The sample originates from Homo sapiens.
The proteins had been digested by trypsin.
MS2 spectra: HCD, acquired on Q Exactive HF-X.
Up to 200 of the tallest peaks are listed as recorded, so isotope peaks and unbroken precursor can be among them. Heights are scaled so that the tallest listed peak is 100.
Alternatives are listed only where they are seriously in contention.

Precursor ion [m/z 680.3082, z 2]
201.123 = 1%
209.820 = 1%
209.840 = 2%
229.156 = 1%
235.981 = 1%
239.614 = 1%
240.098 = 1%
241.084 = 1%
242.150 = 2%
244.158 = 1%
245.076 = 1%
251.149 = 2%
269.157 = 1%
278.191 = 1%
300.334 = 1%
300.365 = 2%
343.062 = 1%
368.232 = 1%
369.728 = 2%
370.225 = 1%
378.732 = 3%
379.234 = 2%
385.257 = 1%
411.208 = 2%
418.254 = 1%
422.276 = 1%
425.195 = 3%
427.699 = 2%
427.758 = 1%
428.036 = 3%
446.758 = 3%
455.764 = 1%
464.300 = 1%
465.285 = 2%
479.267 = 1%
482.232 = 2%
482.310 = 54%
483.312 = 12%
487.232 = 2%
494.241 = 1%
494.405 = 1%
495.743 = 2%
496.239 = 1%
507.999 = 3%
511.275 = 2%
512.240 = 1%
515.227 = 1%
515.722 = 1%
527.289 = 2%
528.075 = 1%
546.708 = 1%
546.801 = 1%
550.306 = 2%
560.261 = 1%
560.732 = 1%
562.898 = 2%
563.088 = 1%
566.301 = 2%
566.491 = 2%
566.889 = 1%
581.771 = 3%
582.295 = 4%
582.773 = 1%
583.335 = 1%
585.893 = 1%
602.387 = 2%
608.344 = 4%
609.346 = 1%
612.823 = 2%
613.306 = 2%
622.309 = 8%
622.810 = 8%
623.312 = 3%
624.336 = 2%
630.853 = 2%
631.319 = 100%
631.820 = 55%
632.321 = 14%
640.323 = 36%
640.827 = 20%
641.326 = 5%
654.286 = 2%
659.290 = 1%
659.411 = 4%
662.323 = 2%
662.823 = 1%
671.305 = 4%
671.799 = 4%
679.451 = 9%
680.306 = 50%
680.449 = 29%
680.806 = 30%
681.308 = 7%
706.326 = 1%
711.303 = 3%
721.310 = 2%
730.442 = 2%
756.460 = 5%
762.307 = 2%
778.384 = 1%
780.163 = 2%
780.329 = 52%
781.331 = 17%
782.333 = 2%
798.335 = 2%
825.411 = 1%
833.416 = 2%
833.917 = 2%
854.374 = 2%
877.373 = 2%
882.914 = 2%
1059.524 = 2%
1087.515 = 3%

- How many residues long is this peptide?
  Residue count: 11.

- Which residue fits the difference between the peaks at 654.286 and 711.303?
  Peak-to-peak difference 57.017; matches glycine (G), residue mass 57.021.

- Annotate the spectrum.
    385.257 y3
  482.310 y4
  706.326 y6
  495.743 y8(2+)
  560.261 y9(2+)
  241.084 b2
  654.286 b5
  711.303 b6
  368.232 y3-NH3
  464.300 y4-H2O
  465.285 y4-NH3
  608.344 y6-H3PO4
  446.758 y8-H3PO4(2+)
  487.232 y8-NH3(2+)
  511.275 y9-H3PO4(2+)
  780.329 b7-H3PO4
  877.373 b8-H3PO4
  1087.515 b10-H3PO4
  631.319 precursor-H3PO4(2+)
  671.305 precursor-H2O(2+)
  671.799 precursor-NH3(2+)
  680.306 precursor(2+)
  483.312 y4+i
  609.346 y6-H3PO4+i
  631.820 precursor-H3PO4(2+)+i
  632.321 precursor-H3PO4(2+)+2i
  680.806 precursor(2+)+i
  681.308 precursor(2+)+2i
  781.331 b7-H3PO4+i
  782.333 b7-H3PO4+2i

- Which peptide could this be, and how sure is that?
  [Gln->pyro-Glu]-QEEQRGS[Phospho]PPLR
Estimated probability: 0.99
Other candidates: n/a

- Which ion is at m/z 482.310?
  The peak at m/z 482.310 is y4: the last 4 residues (PPLR), charge 1+.

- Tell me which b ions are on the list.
  b2, b5 and b6.

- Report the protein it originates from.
  Ganglioside-induced differentiation-associated protein 1 (GDAP1, Q8TB36), residues 5 to 15.

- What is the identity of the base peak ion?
  For m/z 631.319, the assignment is precursor-H3PO4(2+): the whole peptide after loss of phosphoric acid.